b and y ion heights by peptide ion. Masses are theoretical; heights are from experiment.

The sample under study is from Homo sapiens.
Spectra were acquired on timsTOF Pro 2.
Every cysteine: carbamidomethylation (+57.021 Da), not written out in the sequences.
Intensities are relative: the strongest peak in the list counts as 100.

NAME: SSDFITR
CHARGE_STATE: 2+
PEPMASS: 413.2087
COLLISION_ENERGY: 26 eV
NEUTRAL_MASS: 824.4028
    [276.1666,64] (y2)
    [290.0983,18] (b3)
    [389.2507,72] (y3)
    [536.3191,92] (y4)
    [651.3461,100] (y5)
    [738.3781,31] (y6)

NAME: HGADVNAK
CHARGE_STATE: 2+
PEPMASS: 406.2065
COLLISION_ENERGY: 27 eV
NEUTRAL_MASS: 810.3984
    [218.1499,36] (y2)
    [266.1248,19] (b3)
    [332.1928,45] (y3)
    [381.1517,100] (b4)
    [431.2613,36] (y4)
    [480.2201,66] (b5)
    [594.2631,34] (b6)
    [617.3253,36] (y6)
    [665.3002,20] (b7)
    [674.3468,50] (y7)

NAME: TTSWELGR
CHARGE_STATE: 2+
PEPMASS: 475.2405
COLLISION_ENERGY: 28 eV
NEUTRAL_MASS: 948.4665
    [232.1404,12] (y2)
    [345.2245,31] (y3)
    [474.2671,49] (y4)
    [605.2566,5] (b5)
    [660.3464,58] (y5)
    [718.3406,8] (b6)
    [747.3784,100] (y6)
    [848.4261,9] (y7)

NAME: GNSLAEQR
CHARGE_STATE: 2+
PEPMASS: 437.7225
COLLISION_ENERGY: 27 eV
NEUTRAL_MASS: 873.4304
    [303.1775,41] (y2)
    [432.2201,32] (y3)
    [503.2572,100] (y4)
    [572.2675,5] (b6)
    [616.3413,34] (y5)
    [703.3734,39] (y6)

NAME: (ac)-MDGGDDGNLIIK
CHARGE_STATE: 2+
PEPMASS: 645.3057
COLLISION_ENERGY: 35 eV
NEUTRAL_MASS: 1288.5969
    [260.1969,64] (y2)
    [289.0853,34] (b2)
    [346.1067,71] (b3)
    [373.2809,85] (y3)
    [403.1282,53] (b4)
    [486.3650,33] (y4)
    [518.1552,22] (b5)
    [600.4079,68] (y5)
    [657.4294,53] (y6)
    [690.2036,39] (b7)
    [772.4564,63] (y7)
    [887.4833,39] (y8)
    [917.3306,23] (b9)
    [944.5048,100] (y9)
    [1001.5262,45] (y10)
    [1116.5531,49] (y11)

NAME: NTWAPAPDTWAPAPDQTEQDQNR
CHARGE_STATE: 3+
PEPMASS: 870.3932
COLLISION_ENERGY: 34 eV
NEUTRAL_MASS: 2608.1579
    [402.1772,44] (b3)
    [473.2143,54] (b4)
    [615.7709,60] (y10^2+)
    [641.3042,20] (b6)
    [651.2895,84] (y11^2+)
    [660.3060,58] (y5)
    [699.8159,82] (y12^2+)
    [735.3344,92] (y13^2+)
    [789.3486,42] (y6)
    [890.3962,20] (y7)
    [954.4316,78] (b9)
    [1020.4563,54] (y18^2+)
    [1068.9827,100] (y19^2+)
    [1104.5012,56] (y20^2+)
    [1133.4818,58] (y9)
    [1140.5109,76] (b10)
    [1211.5480,84] (b11)

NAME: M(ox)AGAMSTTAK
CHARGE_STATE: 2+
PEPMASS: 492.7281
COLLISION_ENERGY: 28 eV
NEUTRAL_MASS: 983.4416
    [218.1499,90] (y2)
    [219.0798,59] (b2)
    [276.1013,14] (b3)
    [319.1976,33] (y3)
    [347.1384,29] (b4)
    [420.2453,27] (y4)
    [478.1789,19] (b5)
    [507.2773,54] (y5)
    [638.3178,55] (y6)
    [709.3549,25] (y7)
    [766.3763,100] (y8)
    [837.4135,24] (y9)

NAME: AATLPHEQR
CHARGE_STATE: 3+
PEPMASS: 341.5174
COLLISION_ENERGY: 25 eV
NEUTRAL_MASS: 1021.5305
    [285.1432,87] (y4^2+)
    [303.1775,26] (y2)
    [333.6695,66] (y5^2+)
    [432.2201,84] (y3)
    [569.2791,65] (y4)
    [666.3318,100] (y5)
    [779.4159,53] (y6)

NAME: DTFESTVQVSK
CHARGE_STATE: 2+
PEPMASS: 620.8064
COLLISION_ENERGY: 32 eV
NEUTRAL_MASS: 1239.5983
    [217.0819,92] (b2)
    [234.1448,54] (y2)
    [333.2133,31] (y3)
    [364.1503,35] (b3)
    [461.2718,65] (y4)
    [493.1929,62] (b4)
    [560.3402,41] (y5)
    [661.3879,85] (y6)
    [748.4199,97] (y7)
    [877.4625,100] (y8)
    [908.3996,15] (b8)
    [1024.5310,28] (y9)

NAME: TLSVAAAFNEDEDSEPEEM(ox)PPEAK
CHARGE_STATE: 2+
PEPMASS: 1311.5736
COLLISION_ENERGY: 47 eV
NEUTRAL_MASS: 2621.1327
    [215.1390,48] (b2)
    [444.2453,66] (y4)
    [472.2766,11] (b5)
    [541.2980,100] (y5)
    [543.3137,55] (b6)
    [614.3508,43] (b7)
    [688.3334,74] (y6)
    [761.4192,36] (b8)
    [875.4622,28] (b9)
    [1004.5048,11] (b10)
    [1043.4714,41] (y9)
    [1172.5140,20] (y10)
    [1363.6012,11] (b13)
    [1374.5730,23] (y12)
    [1579.6758,23] (b15)

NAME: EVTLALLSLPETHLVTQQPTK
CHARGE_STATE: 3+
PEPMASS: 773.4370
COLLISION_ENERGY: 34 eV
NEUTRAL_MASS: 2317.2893
    [229.1183,23] (b2)
    [330.1660,53] (b3)
    [345.2133,42] (y3)
    [443.2500,39] (b4)
    [473.2718,23] (y4)
    [514.2872,57] (b5)
    [526.2984,66] (y9^2+)
    [627.3712,49] (b6)
    [641.3435,9] (y11^2+)
    [689.8699,100] (y12^2+)
    [702.3781,38] (y6)
    [740.4553,31] (b7)
    [746.4119,39] (y13^2+)
    [789.9279,90] (y14^2+)
    [827.4873,10] (b8)
    [846.4700,73] (y15^2+)
    [903.0120,65] (y16^2+)
    [938.5306,80] (y17^2+)
    [995.0726,26] (y18^2+)
    [1045.5964,20] (y19^2+)
    [1051.5895,21] (y9)
    [1378.7325,11] (y12)

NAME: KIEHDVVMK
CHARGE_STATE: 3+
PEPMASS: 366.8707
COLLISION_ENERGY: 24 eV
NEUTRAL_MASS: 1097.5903
    [238.6487,19] (y4^2+)
    [254.6475,49] (b4^2+)
    [278.1533,100] (y2)
    [312.1610,28] (b5^2+)
    [361.6952,90] (b6^2+)
    [364.6916,42] (y6^2+)
    [371.2289,58] (b3)
    [377.2217,48] (y3)
    [411.2294,30] (b7^2+)
    [476.2901,21] (y4)
    [476.7497,29] (b8^2+)
    [485.7549,27] (y8^2+)
    [508.2878,12] (b4)
    [591.3171,56] (y5)
    [623.3148,47] (b5)
    [722.3832,29] (b6)
    [728.3760,69] (y6)
    [821.4516,19] (b7)
    [857.4186,9] (y7)